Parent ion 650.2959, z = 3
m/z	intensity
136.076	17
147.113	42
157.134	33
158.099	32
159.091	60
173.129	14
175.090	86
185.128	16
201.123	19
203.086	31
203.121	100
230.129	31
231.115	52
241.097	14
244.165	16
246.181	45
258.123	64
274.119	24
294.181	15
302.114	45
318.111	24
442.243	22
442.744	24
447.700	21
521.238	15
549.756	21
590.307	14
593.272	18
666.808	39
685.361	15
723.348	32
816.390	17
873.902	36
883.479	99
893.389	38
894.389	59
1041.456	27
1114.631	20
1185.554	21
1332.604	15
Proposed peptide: AMDWIFSHQDELDDVK
P(correct): 99%
Calculated mass: 1947.8673 Da; Matched intensity: 35%; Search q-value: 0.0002; Protein match: Ubiquitin carboxyl-terminal hydrolase (PSYICH_LOCUS233, A0A9P0G6Y2); Protein positions: 709-724; Species: Psylliodes chrysocephalus
Annotated peaks: 147.113 [y1], 246.181 [y2], 549.756 [y9++], 593.272 [y10++], 1332.604 [y11], 666.808 [y11++], 723.348 [y12++], 816.390 [y13++], 873.902 [y14++], 203.086 [b2], 318.111 [b3], 175.090 [a2], 159.091 [immonium W]

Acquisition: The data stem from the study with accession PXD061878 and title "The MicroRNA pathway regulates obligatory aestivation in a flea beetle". The specimen is from Psylliodes chrysocephalus. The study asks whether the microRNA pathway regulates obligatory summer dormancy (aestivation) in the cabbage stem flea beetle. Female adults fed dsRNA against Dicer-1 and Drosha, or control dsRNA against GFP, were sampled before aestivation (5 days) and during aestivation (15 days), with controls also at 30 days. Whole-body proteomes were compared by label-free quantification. The sample: material: whole body, adult females (pool of 4). Proteins were cut into peptides with trypsin. The spectra come from Q Exactive, and fragmentation was by HCD.